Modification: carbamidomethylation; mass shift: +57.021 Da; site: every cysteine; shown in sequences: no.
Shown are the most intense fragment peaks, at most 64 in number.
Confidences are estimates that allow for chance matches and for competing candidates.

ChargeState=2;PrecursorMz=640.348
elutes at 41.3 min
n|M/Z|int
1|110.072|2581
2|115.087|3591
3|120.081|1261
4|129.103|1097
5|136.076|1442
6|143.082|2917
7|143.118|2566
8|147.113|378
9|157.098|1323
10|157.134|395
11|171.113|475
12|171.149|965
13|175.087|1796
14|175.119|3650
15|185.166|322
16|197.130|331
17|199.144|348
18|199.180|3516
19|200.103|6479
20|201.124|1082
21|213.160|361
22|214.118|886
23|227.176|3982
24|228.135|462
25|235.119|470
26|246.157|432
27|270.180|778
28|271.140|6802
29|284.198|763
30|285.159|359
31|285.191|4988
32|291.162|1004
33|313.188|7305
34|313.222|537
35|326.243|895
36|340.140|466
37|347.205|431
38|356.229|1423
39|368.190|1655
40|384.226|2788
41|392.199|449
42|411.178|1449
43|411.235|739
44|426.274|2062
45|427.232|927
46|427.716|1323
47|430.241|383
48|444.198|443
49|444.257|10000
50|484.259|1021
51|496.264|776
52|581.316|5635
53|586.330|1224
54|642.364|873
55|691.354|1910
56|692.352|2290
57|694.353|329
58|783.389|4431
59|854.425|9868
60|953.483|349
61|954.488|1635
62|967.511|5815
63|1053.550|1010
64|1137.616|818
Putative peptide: [Carbamyl]-VGILSWHPTAR, very high, 99%
Modified residues: carbamylation on the N-terminus | Molecular formula: C58H90N18O15 | Matched intensity: 66% | Bond coverage: 9 of 10 | Source protein: Coronin-6 (CORO6, Q6QEF8) | Protein's organism: Homo sapiens | Neutral mass: 1278.681 Da | Order taken from the database: S5-W6
Peak identities:
ion	m/z
immonium H	110.07
a1+	115.09
b1+	143.08
int. GI-CO	143.12
int. GI	171.11
y1+	175.12
int. IL-CO	199.18
b2+	200.10
int. LS	201.12
int. IL	227.18
int. HP	235.12
y2+	246.16
int. GIL	284.20
a3+	285.19
y5++	291.16
b3+	313.19
y3+	347.21
int. SWH	411.18
b4+	426.27
y4-NH3+	427.23
y7++	427.72
y4+	444.26
y8++	484.26
y5+	581.32
y7+	854.43
y8+	967.51
y10+	1137.62

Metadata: Species of origin: Homo sapiens. Proteins were subjected to digestion with trypsin. Fragmentation | HCD.